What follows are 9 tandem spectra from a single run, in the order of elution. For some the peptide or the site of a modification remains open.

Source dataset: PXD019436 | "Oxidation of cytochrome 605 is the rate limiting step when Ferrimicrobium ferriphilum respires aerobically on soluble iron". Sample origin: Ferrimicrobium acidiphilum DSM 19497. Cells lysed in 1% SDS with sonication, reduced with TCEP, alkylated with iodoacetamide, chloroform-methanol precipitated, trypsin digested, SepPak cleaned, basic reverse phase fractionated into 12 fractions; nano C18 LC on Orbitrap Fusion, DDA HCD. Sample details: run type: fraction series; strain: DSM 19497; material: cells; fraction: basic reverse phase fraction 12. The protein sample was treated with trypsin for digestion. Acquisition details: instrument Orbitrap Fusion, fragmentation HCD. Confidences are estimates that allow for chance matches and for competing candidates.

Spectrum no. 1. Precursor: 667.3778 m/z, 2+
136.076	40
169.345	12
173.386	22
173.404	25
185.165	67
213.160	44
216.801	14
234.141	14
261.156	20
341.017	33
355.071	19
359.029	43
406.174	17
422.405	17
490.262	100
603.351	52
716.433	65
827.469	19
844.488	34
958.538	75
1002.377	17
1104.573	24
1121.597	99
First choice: no reliable match
Neutral mass: 1332.741 Da

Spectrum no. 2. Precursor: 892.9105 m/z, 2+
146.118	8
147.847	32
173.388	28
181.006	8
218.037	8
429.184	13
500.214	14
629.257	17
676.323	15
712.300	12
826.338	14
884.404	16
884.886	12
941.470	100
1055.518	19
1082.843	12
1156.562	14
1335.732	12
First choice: no reliable match
Neutral mass: 1783.806 Da

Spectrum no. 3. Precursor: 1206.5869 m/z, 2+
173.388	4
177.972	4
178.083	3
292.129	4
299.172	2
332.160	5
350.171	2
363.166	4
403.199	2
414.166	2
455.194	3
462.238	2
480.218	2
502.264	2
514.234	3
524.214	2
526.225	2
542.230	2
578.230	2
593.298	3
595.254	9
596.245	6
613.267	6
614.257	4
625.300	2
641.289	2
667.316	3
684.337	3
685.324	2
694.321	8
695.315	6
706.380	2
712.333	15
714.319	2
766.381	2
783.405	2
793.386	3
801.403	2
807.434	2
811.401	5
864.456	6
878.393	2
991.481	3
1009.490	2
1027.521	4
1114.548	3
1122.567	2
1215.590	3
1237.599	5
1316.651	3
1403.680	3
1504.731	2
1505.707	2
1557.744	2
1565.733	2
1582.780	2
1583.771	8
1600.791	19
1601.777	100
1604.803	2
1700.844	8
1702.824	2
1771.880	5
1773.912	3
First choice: no peptide assigned
Neutral mass: 2411.159 Da

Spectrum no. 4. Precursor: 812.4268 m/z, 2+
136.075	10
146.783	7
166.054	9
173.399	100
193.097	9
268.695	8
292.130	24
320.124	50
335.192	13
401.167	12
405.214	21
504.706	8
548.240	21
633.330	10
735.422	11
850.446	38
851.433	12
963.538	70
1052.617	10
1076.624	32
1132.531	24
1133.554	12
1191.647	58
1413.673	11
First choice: unidentified
Neutral mass: 1622.839 Da

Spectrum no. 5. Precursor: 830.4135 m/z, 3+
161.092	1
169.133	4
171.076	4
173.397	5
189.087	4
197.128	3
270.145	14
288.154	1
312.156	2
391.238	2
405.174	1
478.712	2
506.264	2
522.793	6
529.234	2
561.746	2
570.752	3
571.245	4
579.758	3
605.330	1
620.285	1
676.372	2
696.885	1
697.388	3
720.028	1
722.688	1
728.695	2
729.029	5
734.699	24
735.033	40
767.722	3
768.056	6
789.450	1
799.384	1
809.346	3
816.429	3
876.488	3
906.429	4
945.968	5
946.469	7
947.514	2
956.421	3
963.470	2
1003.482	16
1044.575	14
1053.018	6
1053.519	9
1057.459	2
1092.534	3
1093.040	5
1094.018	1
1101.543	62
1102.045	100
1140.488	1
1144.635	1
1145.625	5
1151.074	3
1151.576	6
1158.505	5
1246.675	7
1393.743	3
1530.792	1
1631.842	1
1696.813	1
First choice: STVPVDGSDTHFTTPASLAVDLMK
Match confidence: 0.99
Formula: C108H173N27O38S; Neutral mass: 2488.219 Da
Fragment annotation:
- 1102.045: y_21++ 13C
- 1101.543: y_21++
- 735.033: y_21+++ 13C
- 734.699: y_21+++
- 1003.482: y_19++
- 1044.575: y_10
- 270.145: b_3-H2O
- 1053.519: y_20++ 13C
- 946.469: y_18++ 13C
- 1246.675: y_12
- 522.793: y_10++
- 1053.018: y_20++
- 768.056: y_22+++ 13C
- 1151.576: y_22++ 13C
- 945.968: y_18++
- 1093.040: y_21-NH3++
- 1145.625: y_11
- 169.133: int(VP-CO)
- 189.087: b_2
- 171.076: b_2-H2O
- 767.722: y_22+++
- 816.429: y_15++
- 197.128: int(VP)
- 1092.534: y_21-H2O++
- 1393.743: y_13
- 876.488: y_8
- 1151.074: y_22++
- 676.372: y_6
- 391.238: y_3
- 312.156: int(PVD)
- 947.514: y_9
- 506.264: y_4
- 1530.792: y_14
- 161.092: a_2
- 605.330: y_5
- 288.154: b_3
- 789.450: y_7
- 1631.842: y_15

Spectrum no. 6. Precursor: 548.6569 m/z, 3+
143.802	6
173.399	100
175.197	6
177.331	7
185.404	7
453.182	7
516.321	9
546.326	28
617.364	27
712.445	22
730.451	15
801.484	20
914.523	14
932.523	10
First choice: FGVIVPVMALAGSLAAK
Match confidence: 0.90
Formula: C77H130N18O19S; Neutral mass: 1642.949 Da
Fragment annotation:
- 546.326: y_6
- 617.364: y_7
- 712.445: b_7
- 801.484: y_9
- 730.451: y_8
- 914.523: b_9
- 932.523: y_10
- 516.321: b_5

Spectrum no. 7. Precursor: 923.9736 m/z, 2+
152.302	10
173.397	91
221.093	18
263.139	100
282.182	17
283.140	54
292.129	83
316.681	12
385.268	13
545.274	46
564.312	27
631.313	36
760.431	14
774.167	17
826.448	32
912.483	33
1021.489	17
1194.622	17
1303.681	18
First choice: no reliable match
Neutral mass: 1845.933 Da

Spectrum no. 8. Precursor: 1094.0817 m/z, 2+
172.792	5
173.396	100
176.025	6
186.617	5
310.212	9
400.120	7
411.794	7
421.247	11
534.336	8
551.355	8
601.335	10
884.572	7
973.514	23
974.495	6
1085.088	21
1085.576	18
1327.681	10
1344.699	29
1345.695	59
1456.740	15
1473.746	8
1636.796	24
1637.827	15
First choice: unknown
Neutral mass: 2186.149 Da

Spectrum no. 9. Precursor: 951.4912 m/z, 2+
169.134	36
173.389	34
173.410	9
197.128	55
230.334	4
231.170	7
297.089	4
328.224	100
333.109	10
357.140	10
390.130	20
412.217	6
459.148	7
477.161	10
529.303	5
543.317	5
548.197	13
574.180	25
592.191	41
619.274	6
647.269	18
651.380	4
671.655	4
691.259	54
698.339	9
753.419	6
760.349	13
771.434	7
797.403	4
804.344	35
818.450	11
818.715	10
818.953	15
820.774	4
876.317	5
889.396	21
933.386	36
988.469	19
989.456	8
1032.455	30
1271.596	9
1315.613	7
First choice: no confident match
Neutral mass: 1900.968 Da